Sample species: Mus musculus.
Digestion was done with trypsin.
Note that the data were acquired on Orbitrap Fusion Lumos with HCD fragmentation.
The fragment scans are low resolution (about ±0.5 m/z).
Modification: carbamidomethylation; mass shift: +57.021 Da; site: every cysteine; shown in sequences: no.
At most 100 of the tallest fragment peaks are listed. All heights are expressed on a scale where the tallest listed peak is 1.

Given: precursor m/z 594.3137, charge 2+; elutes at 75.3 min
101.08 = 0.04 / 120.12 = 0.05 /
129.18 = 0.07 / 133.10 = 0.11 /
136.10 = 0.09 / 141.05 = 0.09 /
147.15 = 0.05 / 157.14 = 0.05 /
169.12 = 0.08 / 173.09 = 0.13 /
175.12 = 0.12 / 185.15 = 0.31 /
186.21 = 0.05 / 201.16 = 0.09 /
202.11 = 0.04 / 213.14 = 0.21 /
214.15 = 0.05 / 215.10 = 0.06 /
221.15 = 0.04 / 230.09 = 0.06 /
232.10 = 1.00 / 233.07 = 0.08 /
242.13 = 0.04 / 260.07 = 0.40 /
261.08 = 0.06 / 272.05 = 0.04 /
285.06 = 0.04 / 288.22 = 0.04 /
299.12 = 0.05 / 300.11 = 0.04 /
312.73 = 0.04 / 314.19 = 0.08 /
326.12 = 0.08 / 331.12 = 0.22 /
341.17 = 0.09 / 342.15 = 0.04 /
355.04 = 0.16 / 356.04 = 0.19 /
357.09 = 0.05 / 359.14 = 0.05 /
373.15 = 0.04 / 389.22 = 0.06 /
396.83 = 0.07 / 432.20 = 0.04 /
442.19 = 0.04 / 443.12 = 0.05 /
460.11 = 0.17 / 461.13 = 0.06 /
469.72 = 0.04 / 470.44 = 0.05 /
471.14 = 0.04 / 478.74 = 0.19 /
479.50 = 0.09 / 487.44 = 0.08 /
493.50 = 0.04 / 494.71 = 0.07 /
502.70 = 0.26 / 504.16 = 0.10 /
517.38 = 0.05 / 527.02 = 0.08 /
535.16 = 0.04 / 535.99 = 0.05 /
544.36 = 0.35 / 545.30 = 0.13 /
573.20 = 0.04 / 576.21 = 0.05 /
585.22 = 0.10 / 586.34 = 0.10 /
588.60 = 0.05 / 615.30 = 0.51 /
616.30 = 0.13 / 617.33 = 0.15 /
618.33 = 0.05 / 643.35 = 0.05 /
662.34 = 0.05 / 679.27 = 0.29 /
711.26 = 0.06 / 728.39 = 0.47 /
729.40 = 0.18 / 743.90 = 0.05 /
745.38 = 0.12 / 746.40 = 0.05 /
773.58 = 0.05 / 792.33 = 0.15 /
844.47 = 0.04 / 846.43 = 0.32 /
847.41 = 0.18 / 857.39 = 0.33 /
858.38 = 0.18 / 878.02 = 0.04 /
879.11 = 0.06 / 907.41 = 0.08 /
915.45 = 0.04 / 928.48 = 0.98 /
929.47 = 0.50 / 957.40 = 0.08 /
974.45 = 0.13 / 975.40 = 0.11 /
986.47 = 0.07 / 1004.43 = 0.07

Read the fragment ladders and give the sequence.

Charge 2+ and m/z 594.3137 put the neutral mass of the precursor at 1186.613 Da.

y ladder as read from the C-terminus, with water plus a proton (19.018) as the base:
y1 175.12: +156.10 = R
y2 288.22: +113.10 = L/I
y3 359.14: +70.92 = A
y5 544.36: +185.22 = a gap that could be A + N, or G + K/Q
y6 615.30: +70.94 = A
y7 728.39: +113.09 = L/I
y8 857.39: +129.00 = E
y9 928.48: +71.09 = A
Final y -> MH+: 259.14 = a gap that could be C(+57.02) + V, or K/Q + M

b series | from N-terminus | start H+ (1.007):
b2 260.07: +259.06 = a gap that could be C(+57.02) + V, or K/Q + M
b3 331.12: +71.05 = A
b4 460.11: +128.99 = E
b5 573.20: +113.09 = L/I

Reading, N- to C-terminus: <gap 259.06>AELA<gap 185.22>ALR (unresolved stretches are given as masses). Each L may be isoleucine.

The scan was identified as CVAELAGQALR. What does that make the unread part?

- C[+57.0215]V: calculated 259.099, observed 259.06
- GQ: calculated 185.080, observed 185.22
Calculated mass 1186.613 Da; observed 1186.613 Da.

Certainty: 99%
Annotation:
| m/z | ion |
|---|---|
| 133.10 | a1 |
| 157.14 | y1-H2O |
| 175.12 | y1 |
| 232.10 | a2 |
| 242.13 | b2-H2O |
| 260.07 | b2 |
| 288.22 | y2 |
| 331.12 | b3 |
| 341.17 | y3-H2O |
| 359.14 | y3 |
| 432.20 | a4 |
| 442.19 | b4-H2O |
| 460.11 | b4 |
| 461.13 | b4 isotope |
| 544.36 | y5 |
| 545.30 | y5 isotope |
| 573.20 | b5 |
| 585.22 | parent-H2O++ |
| 615.30 | y6 |
| 616.30 | y6 isotope |
| 728.39 | y7 |
| 729.40 | y7 isotope |
| 857.39 | y8 |
| 858.38 | y8 isotope |
| 928.48 | y9 |
| 929.47 | y9 isotope |